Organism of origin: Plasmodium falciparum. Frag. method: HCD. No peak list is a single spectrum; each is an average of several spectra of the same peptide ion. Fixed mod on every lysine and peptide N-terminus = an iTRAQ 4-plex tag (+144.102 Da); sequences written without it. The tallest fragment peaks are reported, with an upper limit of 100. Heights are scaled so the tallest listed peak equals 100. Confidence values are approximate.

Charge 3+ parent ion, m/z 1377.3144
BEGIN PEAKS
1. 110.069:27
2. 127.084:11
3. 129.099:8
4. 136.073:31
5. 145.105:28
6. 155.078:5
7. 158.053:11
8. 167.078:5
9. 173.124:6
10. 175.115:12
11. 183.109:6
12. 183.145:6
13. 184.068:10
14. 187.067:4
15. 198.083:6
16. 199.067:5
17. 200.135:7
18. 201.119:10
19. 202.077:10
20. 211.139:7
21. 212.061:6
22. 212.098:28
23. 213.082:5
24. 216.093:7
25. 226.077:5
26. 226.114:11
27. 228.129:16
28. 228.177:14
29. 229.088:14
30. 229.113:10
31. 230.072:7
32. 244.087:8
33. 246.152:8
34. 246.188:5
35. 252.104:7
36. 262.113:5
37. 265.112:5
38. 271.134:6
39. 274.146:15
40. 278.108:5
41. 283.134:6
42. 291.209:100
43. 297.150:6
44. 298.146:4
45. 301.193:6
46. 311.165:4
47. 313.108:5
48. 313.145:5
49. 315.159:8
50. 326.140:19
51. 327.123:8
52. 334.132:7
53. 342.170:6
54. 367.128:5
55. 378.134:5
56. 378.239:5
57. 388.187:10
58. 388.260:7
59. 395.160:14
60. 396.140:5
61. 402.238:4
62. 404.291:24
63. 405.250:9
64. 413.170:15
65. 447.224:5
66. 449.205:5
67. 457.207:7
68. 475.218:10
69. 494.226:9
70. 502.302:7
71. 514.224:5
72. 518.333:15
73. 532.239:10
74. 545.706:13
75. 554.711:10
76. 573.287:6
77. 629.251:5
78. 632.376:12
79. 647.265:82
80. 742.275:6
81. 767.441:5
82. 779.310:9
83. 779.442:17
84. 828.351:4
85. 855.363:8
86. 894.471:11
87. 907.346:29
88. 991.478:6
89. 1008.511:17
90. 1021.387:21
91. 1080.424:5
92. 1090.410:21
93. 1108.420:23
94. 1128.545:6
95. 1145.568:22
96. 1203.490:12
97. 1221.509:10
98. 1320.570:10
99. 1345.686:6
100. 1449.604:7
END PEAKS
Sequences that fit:
1) ENSGDMENSLVEYTPNNSVFGEVQSIHNDFNNIK	firm, 99%
Mods: only the fixed ones
Calculated monoisotopic mass: 4128.9215 Da
Intensity explained: 76%
Bonds covered: 20 of 33
Stretches of unproven order: M6-E7, Y13-Q24, S25-I26
Ion assignments:
291.21,y1
404.29,y2
518.33,y3
632.38,y4
779.44,y5
894.47,y6
1008.51,y7
1145.57,y8
573.29,y8²⁺
1345.69,y10
274.15,b1
388.19,b2
475.22,b3
532.24,b4
647.27,b5
907.35,b7
1021.39,b8
1108.42,b9
1221.51,b10
1320.57,b11
1449.60,b12
991.48,y7-NH3
1128.55,y8-NH3
457.21,b3-H2O
514.22,b4-H2O
629.25,b5-H2O
1090.41,b9-H2O
1203.49,b10-H2O
246.15,a1
447.22,a3
1080.42,a9
173.12,int. SL-CO
183.11,int. SL-H2O
184.07,int. NS-H2O
187.07,int. GE
198.08,int. QS-H2O
200.14,int. VQ-CO
201.12,int. SL
202.08,int. NS
212.10,int. PN
216.09,int. QS
226.08,int. EN-H2O
228.13,int. VQ
229.09,int. NN
229.11,int. VE
230.07,int. ND
244.09,int. EN
252.10,int. HN
262.11,int. FN
265.11,int. YT
297.15,int. NSL-H2O
313.15,int. TPN
315.16,int. NSL
326.14,int. PNN
334.13,int. FGE
342.17,int. NNI
367.13,int. HND
413.17,int. PNNS
110.07,imm H
136.07,imm Y
145.11,whole tag